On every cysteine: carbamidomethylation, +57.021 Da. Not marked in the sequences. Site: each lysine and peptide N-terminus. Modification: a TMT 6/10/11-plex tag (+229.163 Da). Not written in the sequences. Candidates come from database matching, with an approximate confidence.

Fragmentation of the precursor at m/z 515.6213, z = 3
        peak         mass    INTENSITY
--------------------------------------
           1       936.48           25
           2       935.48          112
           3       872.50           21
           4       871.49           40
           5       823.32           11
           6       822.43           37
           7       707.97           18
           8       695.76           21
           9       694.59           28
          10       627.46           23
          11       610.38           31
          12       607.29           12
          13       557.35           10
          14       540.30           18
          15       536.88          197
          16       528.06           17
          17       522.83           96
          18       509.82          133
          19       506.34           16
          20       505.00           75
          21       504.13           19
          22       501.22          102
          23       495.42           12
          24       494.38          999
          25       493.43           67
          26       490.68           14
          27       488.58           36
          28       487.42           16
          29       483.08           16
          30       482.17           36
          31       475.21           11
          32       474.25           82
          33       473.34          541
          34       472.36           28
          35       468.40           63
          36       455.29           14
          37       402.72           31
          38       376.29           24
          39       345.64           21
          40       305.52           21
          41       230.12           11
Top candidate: ETM(ox)TNLHPK (prob. 99%)
Mods: oxidation on M3
Elemental formula: C61[13C]8H115N15[15N]2O20S
Precursor mass error: -0.9 ppm
Matched intensity: 42%
Bond coverage: 5 of 8
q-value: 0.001
Protein match: tRNA wybutosine-synthesizing protein 3 homolog (TYW3, Q6IPR3)
Location: 199-207
Residues whose order the peaks leave open: E1-M3, T4-N5
Interpreted peaks: b4-H2O++ at 345.64; y1 at 376.29; b5-H2O++ at 402.72; b6++ at 468.40; y2 at 473.34; y2 isotope at 474.25; p-H2O+++ at 509.82; b7++ at 536.88; b3 at 607.29; y3 at 610.38; b5 at 822.43; b5 isotope at 823.32; b6 at 935.48; b6 isotope at 936.48

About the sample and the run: The sample originates from Homo sapiens. Experimental condition: fraction: 17. For digestion, trypsin was used. Note that the data were acquired on Orbitrap Fusion Lumos with CID fragmentation. Low-resolution MS/MS; allow 0.5 m/z on fragment masses.